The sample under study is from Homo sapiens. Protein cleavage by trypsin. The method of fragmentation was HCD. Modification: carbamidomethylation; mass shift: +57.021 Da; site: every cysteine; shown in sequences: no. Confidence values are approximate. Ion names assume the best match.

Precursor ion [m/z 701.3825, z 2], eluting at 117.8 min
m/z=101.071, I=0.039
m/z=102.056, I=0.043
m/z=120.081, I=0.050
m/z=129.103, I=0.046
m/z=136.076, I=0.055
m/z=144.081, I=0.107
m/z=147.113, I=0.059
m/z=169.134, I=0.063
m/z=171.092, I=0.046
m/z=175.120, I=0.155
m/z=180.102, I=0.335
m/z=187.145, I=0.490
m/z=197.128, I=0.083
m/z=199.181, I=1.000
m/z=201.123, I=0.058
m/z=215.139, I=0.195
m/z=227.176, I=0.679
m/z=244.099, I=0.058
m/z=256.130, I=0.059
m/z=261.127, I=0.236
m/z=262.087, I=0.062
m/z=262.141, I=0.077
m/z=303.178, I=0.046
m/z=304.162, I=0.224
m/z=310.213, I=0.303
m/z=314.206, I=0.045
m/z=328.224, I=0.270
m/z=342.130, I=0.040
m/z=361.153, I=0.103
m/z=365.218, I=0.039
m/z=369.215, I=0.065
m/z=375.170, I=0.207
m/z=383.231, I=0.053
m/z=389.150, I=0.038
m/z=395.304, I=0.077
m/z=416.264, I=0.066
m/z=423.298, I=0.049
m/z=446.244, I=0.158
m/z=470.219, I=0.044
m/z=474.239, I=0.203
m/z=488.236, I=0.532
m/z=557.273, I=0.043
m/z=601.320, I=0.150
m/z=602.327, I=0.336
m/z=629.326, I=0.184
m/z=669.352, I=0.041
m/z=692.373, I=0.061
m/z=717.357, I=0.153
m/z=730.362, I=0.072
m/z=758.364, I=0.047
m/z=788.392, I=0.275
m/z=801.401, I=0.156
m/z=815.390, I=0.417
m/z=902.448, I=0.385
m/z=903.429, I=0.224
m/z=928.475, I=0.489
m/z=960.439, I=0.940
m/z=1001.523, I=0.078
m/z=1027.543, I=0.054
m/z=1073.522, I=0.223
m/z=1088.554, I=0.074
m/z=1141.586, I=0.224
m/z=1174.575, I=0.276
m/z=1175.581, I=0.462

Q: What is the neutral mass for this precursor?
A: The m/z less the proton mass (1.00728), all multiplied by 2, is 1400.750 Da.

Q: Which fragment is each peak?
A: y1 +K = 147.11, y2 +D = 262.14, y4 +PE = 488.24, y5 +L = 601.32, y6 +E = 730.36, y7 +A = 801.40, y8 +T = 902.45, y9 +V = 1001.52, y10 +S = 1088.55, y11 +S = 1175.58, b2 +LL = 227.18, b3 +S = 314.21, y1-H2O = 129.10, b4-H2O = 383.23, a2 = 199.18, prec-H2O²⁺ = 692.37, int(PED) = 342.13, imm. E = 102.06

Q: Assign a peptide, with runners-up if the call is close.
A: LLSSVTAELPEDK
ID confidence: firm, 99%

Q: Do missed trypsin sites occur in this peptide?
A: Zero.

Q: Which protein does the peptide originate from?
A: Queuine tRNA-ribosyltransferase accessory subunit 2 (QTRT2, Q9H974), residues 235 to 247.